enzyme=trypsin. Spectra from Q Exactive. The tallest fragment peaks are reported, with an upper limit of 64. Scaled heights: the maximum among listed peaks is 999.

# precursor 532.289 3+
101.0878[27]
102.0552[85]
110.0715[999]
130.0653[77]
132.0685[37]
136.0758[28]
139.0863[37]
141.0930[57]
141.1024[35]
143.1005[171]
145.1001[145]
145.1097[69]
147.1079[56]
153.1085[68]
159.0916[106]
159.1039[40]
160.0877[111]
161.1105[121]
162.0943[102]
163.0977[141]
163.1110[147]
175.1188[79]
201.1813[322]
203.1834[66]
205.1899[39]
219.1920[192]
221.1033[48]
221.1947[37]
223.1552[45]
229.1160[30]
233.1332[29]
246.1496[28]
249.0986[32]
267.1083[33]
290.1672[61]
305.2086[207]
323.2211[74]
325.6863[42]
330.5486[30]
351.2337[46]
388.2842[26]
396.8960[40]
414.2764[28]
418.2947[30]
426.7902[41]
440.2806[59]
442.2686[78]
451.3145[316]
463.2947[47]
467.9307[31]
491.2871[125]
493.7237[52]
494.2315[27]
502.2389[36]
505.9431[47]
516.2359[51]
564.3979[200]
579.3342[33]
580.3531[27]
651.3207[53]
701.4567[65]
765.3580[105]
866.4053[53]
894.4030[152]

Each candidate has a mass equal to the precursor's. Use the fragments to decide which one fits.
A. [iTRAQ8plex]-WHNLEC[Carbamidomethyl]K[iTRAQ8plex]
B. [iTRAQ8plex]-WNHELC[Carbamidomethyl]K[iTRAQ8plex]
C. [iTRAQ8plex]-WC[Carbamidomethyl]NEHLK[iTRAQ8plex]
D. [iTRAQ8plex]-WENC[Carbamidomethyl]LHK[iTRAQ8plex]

C. How many b and y ions does each candidate match? 2 for A, 2 for B, 9 for C and 5 for D.

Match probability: 99%
Fragment assignments:
imm E	102.0552
imm H	110.0715
imm W	159.0916
tag ion	305.2086
y3++	351.2337
y1	451.3145
a1	463.2947
b1	491.2871
NEHL internal	494.2315
b5++	516.2359
y2	564.3979
b2	651.3207
y3	701.4567
b3	765.3580
a4	866.4053
b4	894.4030